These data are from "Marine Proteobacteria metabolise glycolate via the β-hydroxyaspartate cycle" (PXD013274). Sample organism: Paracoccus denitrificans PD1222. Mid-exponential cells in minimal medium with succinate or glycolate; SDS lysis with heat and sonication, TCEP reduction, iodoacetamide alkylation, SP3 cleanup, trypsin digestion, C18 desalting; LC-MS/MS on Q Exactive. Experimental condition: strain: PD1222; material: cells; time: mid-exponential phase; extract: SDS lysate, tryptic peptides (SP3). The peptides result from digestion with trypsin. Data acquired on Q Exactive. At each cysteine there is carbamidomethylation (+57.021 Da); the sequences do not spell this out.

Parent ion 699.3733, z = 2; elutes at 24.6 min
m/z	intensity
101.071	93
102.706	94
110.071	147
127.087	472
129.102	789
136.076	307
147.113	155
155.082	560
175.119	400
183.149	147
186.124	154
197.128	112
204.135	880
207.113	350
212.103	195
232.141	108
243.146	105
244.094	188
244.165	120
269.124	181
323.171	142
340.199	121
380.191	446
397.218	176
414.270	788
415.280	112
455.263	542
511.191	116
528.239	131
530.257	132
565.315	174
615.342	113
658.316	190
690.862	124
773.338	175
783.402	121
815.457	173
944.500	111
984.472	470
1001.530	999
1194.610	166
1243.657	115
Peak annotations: 127.087 = a2+; 129.102 = y1-H2O+; 147.113 = y1+; 155.082 = b2+; 186.124 = y2-H2O+; 204.135 = y2+; 212.103 = internal-PN; 243.146 = internal-NK; 269.124 = b3+; 340.199 = internal-PNK; 380.191 = b4-NH3+; 397.218 = b4+; 414.270 = y4+; 565.315 = y11++; 615.342 = y6+; 690.862 = parent-NH3++; 783.402 = b8+; 815.457 = y8+; 944.500 = y9+; 984.472 = b10+; 1001.530 = y10+; 1194.610 = b12+; 1243.657 = y12+
First choice: GPNKGELSSNPLGK, very high
Elemental formula: C59H100N18O21
Theoretical neutral mass: 1396.7310 Da
Mass error: +0.7 ppm
Intensity explained: 68%
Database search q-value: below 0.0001
Source protein: Methyltransferase (Pden_3838, A1B8R0)
Neutral mass: 1396.732 Da
Order taken from the database: G1-P2, L7-S8, S9-N10, P11-L12